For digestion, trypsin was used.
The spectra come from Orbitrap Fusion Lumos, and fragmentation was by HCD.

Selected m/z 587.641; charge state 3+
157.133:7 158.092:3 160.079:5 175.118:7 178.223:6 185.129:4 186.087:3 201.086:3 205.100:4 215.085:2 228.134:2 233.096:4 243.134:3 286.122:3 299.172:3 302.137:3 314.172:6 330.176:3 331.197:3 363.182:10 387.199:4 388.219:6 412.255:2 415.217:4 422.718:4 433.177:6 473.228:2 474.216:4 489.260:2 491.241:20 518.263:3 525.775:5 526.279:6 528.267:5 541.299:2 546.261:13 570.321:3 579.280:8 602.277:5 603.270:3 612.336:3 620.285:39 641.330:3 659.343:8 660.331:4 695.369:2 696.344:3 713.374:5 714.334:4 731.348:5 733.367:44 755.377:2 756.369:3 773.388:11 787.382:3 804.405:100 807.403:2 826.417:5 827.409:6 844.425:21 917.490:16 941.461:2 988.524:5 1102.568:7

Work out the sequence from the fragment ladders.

Charge 3+ and m/z 587.641 put the neutral mass of the precursor at 1759.901 Da.

The y ions, taken from the C-terminus, build up from water plus a proton (19.018):
y1 175.118: +156.100 = R
y3 363.182: +188.064 = a gap (could be G + M, or S + T, in either order)
y4 491.241: +128.059 = Q
y5 620.285: +129.044 = E
y6 733.367: +113.082 = L/I
y7 804.405: +71.038 = A
y8 917.490: +113.085 = L/I
y9 988.524: +71.034 = A
y10 1102.568: +114.044 = N
Last y ion to MH+: 658.34 = a gap of unknown composition

b-ion series, N-terminus onward, starting at 1.007 (a proton):
b2 233.096: +232.089 = a gap (could be M + T, in either order)
b4 433.177: +200.081 = a gap (could be A + E, or C + P, in either order)
b5 546.261: +113.084 = L/I
b6 659.343: +113.082 = L/I
b7 773.388: +114.045 = N
b8 844.425: +71.037 = A

Result: [gap 232.089][gap 200.081]LLNALALEQ[gap 188.064]R, incomplete where a mass is shown. Any L could be I.

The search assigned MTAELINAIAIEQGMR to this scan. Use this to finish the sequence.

MT weighs 232.088, for the gap of 232.089.
AE weighs 200.080, for the gap of 200.081.
GM weighs 188.062, for the gap of 188.064.
The whole peptide comes to 1759.896 Da, against 1759.901 measured.

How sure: very high
Peak identities:
internal AI-CO	157.13
y1-NH3	158.09
y1	175.12
internal AI	185.13
internal NA	186.09
internal AE	201.09
a2	205.10
b2-H2O	215.09
internal IN	228.13
b2	233.10
internal EL	243.13
b3-H2O	286.12
internal INA	299.17
internal TAE	302.14
internal AEL	314.17
y3	363.18
internal LINA	412.26
internal TAEL	415.22
b4	433.18
y4-H2O	473.23
y4-NH3	474.22
y4	491.24
a5	518.26
b5	546.26
y5-H2O	602.28
y5	620.29
b6-H2O	641.33
b6	659.34
y6	733.37
b7-H2O	755.38
b7-NH3	756.37
b7	773.39
y7-NH3	787.38
y7	804.41
b8-H2O	826.42
b8	844.43
y8	917.49
y9	988.52
y10	1102.57